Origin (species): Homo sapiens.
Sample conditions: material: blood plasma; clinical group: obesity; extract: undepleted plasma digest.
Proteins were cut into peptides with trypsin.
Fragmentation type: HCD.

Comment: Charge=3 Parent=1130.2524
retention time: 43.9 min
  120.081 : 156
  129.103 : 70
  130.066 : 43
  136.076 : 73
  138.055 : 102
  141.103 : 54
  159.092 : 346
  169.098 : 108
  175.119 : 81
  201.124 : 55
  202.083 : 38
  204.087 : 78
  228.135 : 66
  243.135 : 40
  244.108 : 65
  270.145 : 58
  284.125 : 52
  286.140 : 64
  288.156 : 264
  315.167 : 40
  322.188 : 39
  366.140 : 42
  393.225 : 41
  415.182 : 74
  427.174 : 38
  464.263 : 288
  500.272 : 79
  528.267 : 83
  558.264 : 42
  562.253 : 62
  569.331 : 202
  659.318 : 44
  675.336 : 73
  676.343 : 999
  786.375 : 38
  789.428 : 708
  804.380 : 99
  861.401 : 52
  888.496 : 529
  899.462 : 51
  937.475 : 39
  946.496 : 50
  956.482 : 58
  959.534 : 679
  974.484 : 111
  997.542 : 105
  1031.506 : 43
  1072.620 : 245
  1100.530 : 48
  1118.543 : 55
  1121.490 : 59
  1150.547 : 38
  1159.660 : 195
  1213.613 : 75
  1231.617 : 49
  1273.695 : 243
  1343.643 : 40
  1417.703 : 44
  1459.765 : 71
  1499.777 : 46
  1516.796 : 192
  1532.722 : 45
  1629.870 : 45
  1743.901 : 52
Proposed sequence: LEDGLFEGLGSLWDLNLGWNSLAVLPDAAFR
Confidence: confident
Modified residues: none; Elemental formula: C157H234N38O46; Monoisotopic mass: 3387.7139 Da; Intensity explained: 80%; Cleavages seen: 26 of 30; Protein: Insulin-like growth factor-binding protein complex acid labile subunit (IGFALS, P35858); Species: Homo sapiens; Order taken from the database: L1-E2, D3-G4, L15-N16, P26-D27
Ion assignments:
  120.081 : 156 F immonium
  129.103 : 70 none
  130.066 : 43 none
  136.076 : 73 none
  138.055 : 102 none
  141.103 : 54 none
  159.092 : 346 W immonium
  169.098 : 108 none
  175.119 : 81 y1
  201.124 : 55 internal-SL
  202.083 : 38 internal-NS
  204.087 : 78 none
  228.135 : 66 internal-LN
  243.135 : 40 b2
  244.108 : 65 internal-GW
  270.145 : 58 none
  284.125 : 52 internal-PDA
  286.140 : 64 internal-DGL
  288.156 : 264 none
  315.167 : 40 internal-NSL
  322.188 : 39 y2
  366.140 : 42 none
  393.225 : 41 y3
  415.182 : 74 b4
  427.174 : 38 none
  464.263 : 288 y4
  500.272 : 79 a5
  528.267 : 83 b5
  558.264 : 42 none
  562.253 : 62 none
  569.331 : 202 none
  659.318 : 44 y6-NH3
  675.336 : 73 b6
  676.343 : 999 y6
  786.375 : 38 b7-H2O
  789.428 : 708 y7
  804.380 : 99 b7
  861.401 : 52 b8
  888.496 : 529 y8
  899.462 : 51 none
  937.475 : 39 none
  946.496 : 50 a9
  956.482 : 58 b9-H2O
  959.534 : 679 y9
  974.484 : 111 b9
  997.542 : 105 none
  1031.506 : 43 b10
  1072.620 : 245 y10
  1100.530 : 48 b11-H2O
  1118.543 : 55 b11
  1121.490 : 59 none
  1150.547 : 38 none
  1159.660 : 195 y11
  1213.613 : 75 b12-H2O
  1231.617 : 49 b12
  1273.695 : 243 y12
  1343.643 : 40 none
  1417.703 : 44 b13
  1459.765 : 71 y13
  1499.777 : 46 y14-NH3
  1516.796 : 192 y14
  1532.722 : 45 b14
  1629.870 : 45 y15
  1743.901 : 52 none